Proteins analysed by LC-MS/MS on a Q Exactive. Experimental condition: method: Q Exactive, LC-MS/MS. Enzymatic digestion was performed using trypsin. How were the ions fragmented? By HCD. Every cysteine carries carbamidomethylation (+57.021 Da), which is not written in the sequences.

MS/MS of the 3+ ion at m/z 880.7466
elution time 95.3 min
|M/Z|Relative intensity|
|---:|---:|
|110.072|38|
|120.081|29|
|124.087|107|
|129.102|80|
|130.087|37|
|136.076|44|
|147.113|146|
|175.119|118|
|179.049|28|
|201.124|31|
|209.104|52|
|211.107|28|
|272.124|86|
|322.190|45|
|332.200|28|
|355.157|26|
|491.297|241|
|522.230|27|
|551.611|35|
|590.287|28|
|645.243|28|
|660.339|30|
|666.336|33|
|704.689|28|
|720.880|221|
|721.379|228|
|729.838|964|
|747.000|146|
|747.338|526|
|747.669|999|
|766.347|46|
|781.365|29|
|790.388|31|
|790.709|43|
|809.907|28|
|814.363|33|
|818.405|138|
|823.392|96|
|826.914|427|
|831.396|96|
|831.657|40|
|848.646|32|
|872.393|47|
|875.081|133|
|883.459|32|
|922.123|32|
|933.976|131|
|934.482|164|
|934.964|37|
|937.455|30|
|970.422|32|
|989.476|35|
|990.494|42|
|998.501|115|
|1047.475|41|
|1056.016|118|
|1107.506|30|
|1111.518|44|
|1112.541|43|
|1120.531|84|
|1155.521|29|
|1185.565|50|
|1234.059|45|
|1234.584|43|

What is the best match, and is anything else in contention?
  GDVEEDETIPDSEQDIRPRFHR, probability 99%

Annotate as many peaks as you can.
175.119 y1 +R, 491.297 y7++, 720.880 y11++, 826.914 y13++ +PD, 883.459 y14++ +I, 933.976 y15++ +T, 998.501 y16++ +E, 1056.016 y17++ +D, 1120.531 y18++ +E, 1234.584 y20++ +VE, 823.392 y20+++, 272.124 b3 +GDV, 645.243 b6 +EED, 818.405 y13-NH3++, 1111.518 y18-H2O++, 875.081 parent-NH3+++, 110.072 imm(H), 120.081 imm(F), 721.379 y11++ isotope, 934.482 y15++ isotope